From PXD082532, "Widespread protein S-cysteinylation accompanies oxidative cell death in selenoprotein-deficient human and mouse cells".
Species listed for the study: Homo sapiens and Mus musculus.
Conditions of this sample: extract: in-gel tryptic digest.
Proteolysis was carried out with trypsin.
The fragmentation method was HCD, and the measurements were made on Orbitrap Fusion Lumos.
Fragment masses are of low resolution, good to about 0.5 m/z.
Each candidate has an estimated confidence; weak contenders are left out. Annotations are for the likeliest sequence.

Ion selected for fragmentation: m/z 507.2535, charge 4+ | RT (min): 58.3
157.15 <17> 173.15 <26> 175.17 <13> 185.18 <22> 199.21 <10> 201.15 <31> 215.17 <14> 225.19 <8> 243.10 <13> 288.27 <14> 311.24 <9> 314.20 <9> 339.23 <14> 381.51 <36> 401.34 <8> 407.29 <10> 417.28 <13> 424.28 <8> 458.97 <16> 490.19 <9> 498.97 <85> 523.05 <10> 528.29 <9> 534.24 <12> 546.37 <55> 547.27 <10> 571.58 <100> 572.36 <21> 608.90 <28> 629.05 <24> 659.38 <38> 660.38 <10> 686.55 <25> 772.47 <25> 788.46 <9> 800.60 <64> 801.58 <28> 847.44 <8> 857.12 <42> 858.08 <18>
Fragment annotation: 175.17 [y1 +R] | 288.27 [y2 +L] | 401.34 [y3 +I] | 201.15 [y3(2+)] | 458.97 [y7(2+)] | 523.05 [y8(2+) +K] | 571.58 [y9(2+) +P] | 381.51 [y9(3+)] | 629.05 [y10(2+) +D] | 686.55 [y11(2+) +D] | 800.60 [y12(2+) +C[+125.0477]] | 534.24 [y12(3+)] | 857.12 [y13(2+) +L] | 185.18 [b2 +IA] | 314.20 [b3 +E] | 157.15 [a2 or y1-18]
Shortlist:
1. IAELC[+125.0477]DDPKERDDILR (confidence 0.99)
Mods: N-ethylmaleimide on C5
Chemical formula: C85H140N24O31S
Monoisotopic mass: 2024.9837 Da
Matched intensity: 48%
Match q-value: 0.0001